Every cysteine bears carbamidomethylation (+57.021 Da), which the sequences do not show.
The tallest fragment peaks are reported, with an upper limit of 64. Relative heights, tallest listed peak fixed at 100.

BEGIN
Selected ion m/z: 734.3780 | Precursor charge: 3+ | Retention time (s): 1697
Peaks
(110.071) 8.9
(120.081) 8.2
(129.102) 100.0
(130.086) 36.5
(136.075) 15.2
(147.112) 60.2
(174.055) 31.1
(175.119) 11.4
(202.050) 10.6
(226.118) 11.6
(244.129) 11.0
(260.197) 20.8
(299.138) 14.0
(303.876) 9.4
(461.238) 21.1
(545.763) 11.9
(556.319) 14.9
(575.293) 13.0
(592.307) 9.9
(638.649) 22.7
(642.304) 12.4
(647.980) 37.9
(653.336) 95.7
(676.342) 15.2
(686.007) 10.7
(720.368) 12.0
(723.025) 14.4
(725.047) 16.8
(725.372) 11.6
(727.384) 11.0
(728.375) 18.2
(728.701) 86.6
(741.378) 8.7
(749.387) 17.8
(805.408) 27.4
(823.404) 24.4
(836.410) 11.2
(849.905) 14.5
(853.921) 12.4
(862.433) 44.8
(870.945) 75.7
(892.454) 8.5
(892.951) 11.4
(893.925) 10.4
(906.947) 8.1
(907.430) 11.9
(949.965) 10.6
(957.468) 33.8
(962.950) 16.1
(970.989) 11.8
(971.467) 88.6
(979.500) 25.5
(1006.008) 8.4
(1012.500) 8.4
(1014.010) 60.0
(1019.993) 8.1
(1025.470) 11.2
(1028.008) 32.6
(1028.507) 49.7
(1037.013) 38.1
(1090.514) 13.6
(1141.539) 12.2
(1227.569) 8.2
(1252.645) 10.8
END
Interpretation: KDVGRPQPGRENFQNW[+31.9898]LK - 0.40; another sequence or form - 0.60
Observed mass: 2200.112 Da
Explained peaks: imm. F at 120.08 | y1-H2O at 129.10 | y1-NH3 at 130.09 | y1 at 147.11 | b2-H2O at 226.12 | b2 at 244.13 | y2 at 260.20 | y3-NH3 at 461.24 | b5 at 556.32 | y4 at 592.31 | y16^3 at 653.34 | y5 at 720.37 | precursor-H2O^3 at 728.38 | precursor-NH3^3 at 728.70 | b13^2 at 741.38 | b14^2 at 805.41 | y13^2 at 823.40 | b15-NH3^2 at 853.92 | b15^2 at 862.43 | y14-H2O^2 at 892.45 | y14-NH3^2 at 892.95 | b16-NH3^2 at 962.95 | y16-NH3^2 at 970.99 | b16^2 at 971.47 | y16^2 at 979.50 | b17^2 at 1028.01 | y17-NH3^2 at 1028.51 | y17^2 at 1037.01

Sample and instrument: The sample was taken from Homo sapiens. The digesting enzyme was trypsin. Fragmentation by HCD; spectra measured on Q Exactive.